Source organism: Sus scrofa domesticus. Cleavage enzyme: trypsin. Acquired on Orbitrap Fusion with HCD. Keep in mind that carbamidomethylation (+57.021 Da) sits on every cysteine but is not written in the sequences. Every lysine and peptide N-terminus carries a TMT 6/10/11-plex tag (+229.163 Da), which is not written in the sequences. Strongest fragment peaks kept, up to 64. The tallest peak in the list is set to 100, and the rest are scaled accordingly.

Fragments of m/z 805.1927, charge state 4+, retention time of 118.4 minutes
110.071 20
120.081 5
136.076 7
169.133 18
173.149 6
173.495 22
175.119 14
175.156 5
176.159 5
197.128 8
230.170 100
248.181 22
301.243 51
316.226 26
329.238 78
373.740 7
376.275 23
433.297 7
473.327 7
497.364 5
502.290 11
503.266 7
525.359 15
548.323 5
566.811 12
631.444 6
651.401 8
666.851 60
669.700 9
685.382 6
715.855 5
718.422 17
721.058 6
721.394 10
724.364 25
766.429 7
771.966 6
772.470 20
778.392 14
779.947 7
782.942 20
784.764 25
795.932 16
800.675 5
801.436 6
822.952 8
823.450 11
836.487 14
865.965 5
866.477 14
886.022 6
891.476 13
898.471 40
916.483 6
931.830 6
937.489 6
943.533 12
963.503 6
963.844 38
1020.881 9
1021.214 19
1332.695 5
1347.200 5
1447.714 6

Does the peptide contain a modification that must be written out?
Negative.

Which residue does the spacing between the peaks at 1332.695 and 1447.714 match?
Subtraction gives 115.019, which matches the residue mass of aspartate (D) (115.027).

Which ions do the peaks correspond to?
136.08 = Imm-Y; 169.13 = internal-PV-CO; 175.12 = y1; 197.13 = internal-PV; 230.17 = intact tag; 301.24 = a1; 316.23 = y3++; 329.24 = b1; 373.74 = y4++; 497.36 = a3; 502.29 = y6++; 525.36 = b3; 566.81 = y7++; 631.44 = y3; 666.85 = y9++; 715.86 = y10-NH3++; 724.36 = y10++; 779.95 = b10++; 784.76 = y16+++; 836.49 = b11++; 865.97 = y13++; 866.48 = b6; 886.02 = b12++; 898.47 = y19+++; 916.48 = y14++; 943.53 = b13++; 963.50 = internal-PEDKYT; 963.84 = y21+++; 1332.70 = y9; 1347.20 = y19++; 1447.71 = y10

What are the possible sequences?
VPVPEDKYTALVDAEEQEDVKR
Estimated probability: 0.99
Close rivals: none in contention